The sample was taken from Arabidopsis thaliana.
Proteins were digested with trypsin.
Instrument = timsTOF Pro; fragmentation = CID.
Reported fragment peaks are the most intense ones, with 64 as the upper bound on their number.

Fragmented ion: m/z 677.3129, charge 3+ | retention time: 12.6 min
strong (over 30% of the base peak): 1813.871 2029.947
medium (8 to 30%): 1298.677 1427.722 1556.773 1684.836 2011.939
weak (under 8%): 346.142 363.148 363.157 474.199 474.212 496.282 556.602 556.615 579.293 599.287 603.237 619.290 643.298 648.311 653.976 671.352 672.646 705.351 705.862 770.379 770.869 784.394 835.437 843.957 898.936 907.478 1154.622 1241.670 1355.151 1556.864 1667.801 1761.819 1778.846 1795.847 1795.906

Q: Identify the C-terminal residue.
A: Arginine, R.

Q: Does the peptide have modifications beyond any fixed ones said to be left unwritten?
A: No, none to report.

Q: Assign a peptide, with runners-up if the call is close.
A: SEEQEEGSYRKQPSYGR, 0.99

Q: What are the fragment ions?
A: y8^2 (496.282) | y5 (579.293) | b5 (603.237) | y16^3 (648.311) | y12-H2O^2 (705.351) | y12-NH3^2 (705.862) | y13-NH3^2 (770.379) | y15-NH3^2 (898.936) | y9 (1154.622) | y10 (1241.670) | y11 (1298.677) | y12 (1427.722) | y13 (1556.773) | y14-NH3 (1667.801) | y14 (1684.836) | y15-H2O (1795.847) | y15 (1813.871) | precursor (2029.947)